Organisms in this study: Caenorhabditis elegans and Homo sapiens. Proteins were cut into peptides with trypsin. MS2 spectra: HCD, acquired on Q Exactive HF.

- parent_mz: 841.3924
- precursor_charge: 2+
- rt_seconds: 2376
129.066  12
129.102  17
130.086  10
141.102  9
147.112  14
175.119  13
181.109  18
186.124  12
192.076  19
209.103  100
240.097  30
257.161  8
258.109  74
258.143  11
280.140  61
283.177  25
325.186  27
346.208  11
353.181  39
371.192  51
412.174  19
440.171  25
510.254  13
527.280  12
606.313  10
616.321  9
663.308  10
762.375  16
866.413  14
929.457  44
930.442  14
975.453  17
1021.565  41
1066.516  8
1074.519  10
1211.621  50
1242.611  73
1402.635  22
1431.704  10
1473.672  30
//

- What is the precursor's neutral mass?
  1680.770 Da; that is (m/z − 1.00728) times 2.

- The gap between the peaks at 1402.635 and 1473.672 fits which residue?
  The distance between the peaks is 71.037, which fits the residue mass of alanine (A), 71.037.

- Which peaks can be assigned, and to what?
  {"175.12": "y1 +R", "616.32": "y5", "975.45": "y8 +EET", "1074.52": "y9 +V", "1242.61": "y11 +PA", "1402.64": "y12 +C[+57.0215]", "1473.67": "y13 +A", "209.10": "b2 +AH", "280.14": "b3 +A", "440.17": "b4 +C[+57.0215]", "257.16": "y2-NH3", "181.11": "a2", "412.17": "a4"}

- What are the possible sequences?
  AHAC[+57.0215]PAVEETPMNVR
Confidence in the match: high

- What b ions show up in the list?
  b2, b3 and b4.

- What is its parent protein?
  Melatonin-related receptor (GPR50, Q13585, Homo sapiens), residues 352 to 366.

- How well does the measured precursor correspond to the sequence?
  The calculated value is m/z 841.3929, and the resulting error is -0.6 ppm.

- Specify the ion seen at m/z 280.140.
  You are looking at b3 at m/z 280.140, which corresponds to the first 3 residues (AHA), charge 1+.